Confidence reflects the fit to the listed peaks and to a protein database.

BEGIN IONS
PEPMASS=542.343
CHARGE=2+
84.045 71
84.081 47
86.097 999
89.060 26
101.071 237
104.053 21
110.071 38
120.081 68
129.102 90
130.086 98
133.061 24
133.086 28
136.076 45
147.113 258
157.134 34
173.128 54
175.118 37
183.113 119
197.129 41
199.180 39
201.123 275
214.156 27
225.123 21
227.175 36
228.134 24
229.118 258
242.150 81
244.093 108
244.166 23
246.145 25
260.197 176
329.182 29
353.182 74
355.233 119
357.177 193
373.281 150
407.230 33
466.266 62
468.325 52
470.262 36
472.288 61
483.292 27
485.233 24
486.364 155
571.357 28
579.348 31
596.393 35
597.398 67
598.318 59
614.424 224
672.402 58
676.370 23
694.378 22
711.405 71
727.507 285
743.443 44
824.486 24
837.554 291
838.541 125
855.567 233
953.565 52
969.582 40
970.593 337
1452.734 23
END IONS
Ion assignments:
147.113	y1
260.197	y2
373.281	y3
486.364	y4
614.424	y5
727.507	y6
855.567	y7
970.593	y8
229.118	b2
357.177	b3
470.262	b4
598.318	b5
711.405	b6
824.486	b7
129.102	y1-18
130.086	y1-17
597.398	y5-17
838.541	y7-17
953.565	y8-17
694.378	b6-17
201.123	a2
329.182	a3
199.180	internal LL-28
214.156	internal QL-28
227.175	internal LL
242.150	internal QL
244.093	internal DQ
355.233	internal LQL
483.292	internal QLQL
485.233	internal DQLQ
84.045	immonium Q-17
84.081	immonium K-17
86.097	immonium L/I
101.071	immonium Q
Possible identities:
- LDQLQLLIK	0.99
Modifications: none | Formula: C50H90N12O14 | Theoretical neutral mass: 1082.6699 Da | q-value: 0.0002 | Taxon: Arabidopsis thaliana | Observed mass: 1082.671 Da | Order taken from the database: none

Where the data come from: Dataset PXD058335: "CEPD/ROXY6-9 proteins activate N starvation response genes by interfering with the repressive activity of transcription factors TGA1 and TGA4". Derived from Arabidopsis thaliana. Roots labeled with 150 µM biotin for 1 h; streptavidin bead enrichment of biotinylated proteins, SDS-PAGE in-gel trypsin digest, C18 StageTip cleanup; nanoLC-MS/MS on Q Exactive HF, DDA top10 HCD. The proteins had been digested by trypsin. Analysis was carried out on Q Exactive HF. Charge deconvolution was applied to those fragments whose charge was readable.